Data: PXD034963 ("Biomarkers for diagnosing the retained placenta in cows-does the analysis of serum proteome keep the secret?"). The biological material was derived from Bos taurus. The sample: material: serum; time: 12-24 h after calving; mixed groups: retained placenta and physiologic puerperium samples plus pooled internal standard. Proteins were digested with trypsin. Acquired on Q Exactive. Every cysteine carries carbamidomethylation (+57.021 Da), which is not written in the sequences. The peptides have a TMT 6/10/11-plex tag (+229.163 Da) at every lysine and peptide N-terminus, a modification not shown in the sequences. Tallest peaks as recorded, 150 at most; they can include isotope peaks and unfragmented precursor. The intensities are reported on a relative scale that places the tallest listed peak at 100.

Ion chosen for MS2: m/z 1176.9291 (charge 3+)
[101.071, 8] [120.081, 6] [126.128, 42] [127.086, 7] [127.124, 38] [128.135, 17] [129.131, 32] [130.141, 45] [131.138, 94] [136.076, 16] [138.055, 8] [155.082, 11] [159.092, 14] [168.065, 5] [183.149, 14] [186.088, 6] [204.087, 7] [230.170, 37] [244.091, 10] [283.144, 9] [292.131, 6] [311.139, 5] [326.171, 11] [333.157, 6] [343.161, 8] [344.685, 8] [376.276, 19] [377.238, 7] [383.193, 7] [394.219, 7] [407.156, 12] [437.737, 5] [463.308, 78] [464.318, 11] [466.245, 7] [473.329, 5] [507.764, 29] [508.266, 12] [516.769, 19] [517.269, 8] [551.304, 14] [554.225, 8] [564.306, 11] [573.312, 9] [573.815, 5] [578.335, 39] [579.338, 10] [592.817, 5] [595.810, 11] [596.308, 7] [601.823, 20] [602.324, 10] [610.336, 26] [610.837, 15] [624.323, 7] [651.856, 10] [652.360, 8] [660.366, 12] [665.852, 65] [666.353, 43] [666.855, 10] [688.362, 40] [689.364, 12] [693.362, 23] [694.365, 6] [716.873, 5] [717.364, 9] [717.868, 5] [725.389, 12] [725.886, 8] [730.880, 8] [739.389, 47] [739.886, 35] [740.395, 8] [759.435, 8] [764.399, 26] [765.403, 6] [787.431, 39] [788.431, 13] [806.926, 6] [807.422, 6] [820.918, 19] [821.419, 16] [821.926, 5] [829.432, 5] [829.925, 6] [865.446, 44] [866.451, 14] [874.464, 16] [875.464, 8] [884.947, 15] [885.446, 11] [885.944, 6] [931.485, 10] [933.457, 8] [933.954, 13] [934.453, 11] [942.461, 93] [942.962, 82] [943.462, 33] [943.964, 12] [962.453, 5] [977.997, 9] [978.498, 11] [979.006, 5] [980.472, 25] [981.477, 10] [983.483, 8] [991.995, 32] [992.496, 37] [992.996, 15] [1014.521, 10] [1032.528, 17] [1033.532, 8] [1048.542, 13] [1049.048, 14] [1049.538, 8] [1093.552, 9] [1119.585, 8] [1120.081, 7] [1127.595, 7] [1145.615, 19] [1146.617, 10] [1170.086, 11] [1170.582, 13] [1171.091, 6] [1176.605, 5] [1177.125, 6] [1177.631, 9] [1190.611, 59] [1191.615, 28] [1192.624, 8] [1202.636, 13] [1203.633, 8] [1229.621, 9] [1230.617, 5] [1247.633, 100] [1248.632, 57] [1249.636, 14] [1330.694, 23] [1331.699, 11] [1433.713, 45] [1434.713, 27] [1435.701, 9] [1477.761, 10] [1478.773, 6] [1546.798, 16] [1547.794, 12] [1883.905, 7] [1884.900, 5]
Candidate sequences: {"FSSHVSGTLGQFYQDVLWGPLDTADDSK": "99%"}
Modifications: only the fixed ones; Elemental formula: C154[13C]8H240N36[15N]2O50; Calculated mass: 3527.7615 Da; Precursor mass error: +1.1 ppm; Cleavages seen: 26 of 27; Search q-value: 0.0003
Matched peaks: y10+ 1247.633, tag reporter 131.138, b15++ 942.461, b15++ 13C 942.962, y2+ 463.308, b11++ 665.852, y9+ 1190.611, y10+ 13C 1248.632, b12++ 739.389, tag reporter 130.141, y11+ 1433.713, y6+ 865.446, b11++ 13C 666.353, tag reporter 126.128, b4+ 688.362, b5+ 787.431, y3+ 578.335, tag reporter 127.124, cleaved tag 230.170, b16++ 13C 992.496, b12++ 13C 739.886, b15++ 13C2 943.462, b16++ 991.995, tag reporter 129.131, b8-H2O++ 507.764, y9+ 13C 1191.615, y11+ 13C 1434.713, y5+ 764.399, y7+ 980.472, y4+ 693.362, b11+ 1330.694, b10++ 601.823, b13++ 820.918, b9+ 1145.615, y1+ 376.276, b8++ 516.769, b8+ 1032.528, tag reporter 128.135, b13++ 13C 821.419, Imm-Y 136.076, b6+ 874.464, y12+ 1546.798, b14++ 884.947, b16++ 13C2 992.996, Imm-W 159.092, y6+ 13C 866.451, b17++ 13C 1049.048, y10+ 13C2 1249.636, b3+ 551.304, b5+ 13C 788.431, b17++ 1048.542, b10+ 1202.636, b19++ 13C 1170.582, b15-NH3++ 933.954, internal YQD 407.156, b8-H2O++ 13C 508.266, a4+ 660.366, b15++ 13C3 943.964, y12+ 13C 1547.794, b4+ 13C 689.364, b14++ 13C 885.446, b11+ 13C 1331.699, internal PLD 326.171, y9++ 595.810, internal GP 155.082, b15-NH3++ 13C 934.453, b9-H2O++ 564.306, b19++ 1170.086, b11++ 13C2 666.855, b10++ 13C 602.324, b7+ 931.485, b8-H2O+ 1014.521, internal QD 244.091, y7+ 13C 981.477, b9+ 13C 1146.617, y3+ 13C 579.338, b12+ 1477.761, y11++ 717.364, y10-H2O+ 1229.621, internal FY-CO 283.144, b9++ 573.312, y8+ 1093.552, y9+ 13C2 1192.624, b4++ 344.685, b12++ 13C2 740.395, b6+ 13C 875.464, b15-H2O++ 933.457, b10+ 13C 1203.633, a5+ 759.435, internal FYQD 554.225, b12-NH3++ 730.880, b16-NH3++ 983.483, internal QDV 343.161, b8+ 13C 1033.532, b8++ 13C 517.269, Imm-Q 101.071, b7++ 466.245, b1+ 377.238, internal GPLD 383.193, y9++ 13C 596.308, internal GP-CO 127.086, b5++ 394.219, y10++ 624.323, b15+ 1883.905, y4+ 13C 694.365, b14++ 13C2 885.944, internal GQ 186.088, y5+ 13C 765.403, b19++ 13C2 1171.091, Imm-F 120.081, b12+ 13C 1478.773, internal YQ 292.131, internal GQF 333.157, b13++ 13C2 821.926, b15+ 13C 1884.900, y11++ 13C 717.868, b6++ 437.737, internal FY 311.139, b9++ 13C 573.815, b10-H2O++ 592.817, y10-H2O+ 13C 1230.617